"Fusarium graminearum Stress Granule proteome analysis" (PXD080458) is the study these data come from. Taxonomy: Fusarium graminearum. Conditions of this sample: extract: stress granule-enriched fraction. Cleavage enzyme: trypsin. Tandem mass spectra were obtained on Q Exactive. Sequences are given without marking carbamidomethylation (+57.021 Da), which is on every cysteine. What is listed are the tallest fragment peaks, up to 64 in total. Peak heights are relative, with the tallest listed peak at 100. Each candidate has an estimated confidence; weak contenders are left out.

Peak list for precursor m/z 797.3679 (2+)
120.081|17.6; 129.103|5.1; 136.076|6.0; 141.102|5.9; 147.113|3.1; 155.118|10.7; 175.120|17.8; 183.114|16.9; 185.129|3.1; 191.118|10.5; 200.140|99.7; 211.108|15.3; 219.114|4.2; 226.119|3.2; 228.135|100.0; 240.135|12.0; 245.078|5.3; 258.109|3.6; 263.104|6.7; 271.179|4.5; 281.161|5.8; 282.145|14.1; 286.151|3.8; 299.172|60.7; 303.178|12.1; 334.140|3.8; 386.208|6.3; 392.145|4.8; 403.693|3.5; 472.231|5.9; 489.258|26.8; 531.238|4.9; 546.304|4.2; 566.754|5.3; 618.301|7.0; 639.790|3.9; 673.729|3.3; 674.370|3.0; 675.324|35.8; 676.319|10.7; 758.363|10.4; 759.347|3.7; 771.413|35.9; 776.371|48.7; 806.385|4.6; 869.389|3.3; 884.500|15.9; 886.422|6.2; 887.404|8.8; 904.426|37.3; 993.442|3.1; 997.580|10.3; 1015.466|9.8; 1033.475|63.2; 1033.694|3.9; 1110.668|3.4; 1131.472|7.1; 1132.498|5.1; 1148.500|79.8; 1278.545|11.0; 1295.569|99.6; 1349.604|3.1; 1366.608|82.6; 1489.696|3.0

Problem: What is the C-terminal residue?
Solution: That is arginine (R).

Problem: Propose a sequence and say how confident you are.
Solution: NLAFDEQTGEWQR
Conf.: 99%

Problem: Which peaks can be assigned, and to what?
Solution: 120.081 imm(F), 175.120 y1, 185.129 int. LA, 191.118 int. AF-CO, 200.140 a2, 211.108 b2-NH3, 219.114 int. AF, 228.135 b2, 245.078 int. DE, 258.109 int. EQ, 263.104 int. FD, 271.179 a3, 281.161 b3-H2O, 282.145 b3-NH3, 286.151 y2-NH3, 299.172 b3, 303.178 y2, 334.140 int. AFD, 392.145 int. FDE, 472.231 y3-NH3, 489.258 y3, 618.301 y4, 675.324 y5, 758.363 y6-H2O, 759.347 y6-NH3, 776.371 y6, 886.422 y7-H2O, 887.404 y7-NH3, 904.426 y7, 1015.466 y8-H2O, 1033.475 y8, 1131.472 y9-NH3, 1148.500 y9, 1278.545 y10-NH3, 1295.569 y10, 1366.608 y11
Probably mixed in: HPLAGTNDADSAQLIIPQSQVGR (3+, m/z 796.75): 546.304 y5, 771.413 y7, 806.385 b8, 884.500 y8, 997.580 y9, 1110.668 y10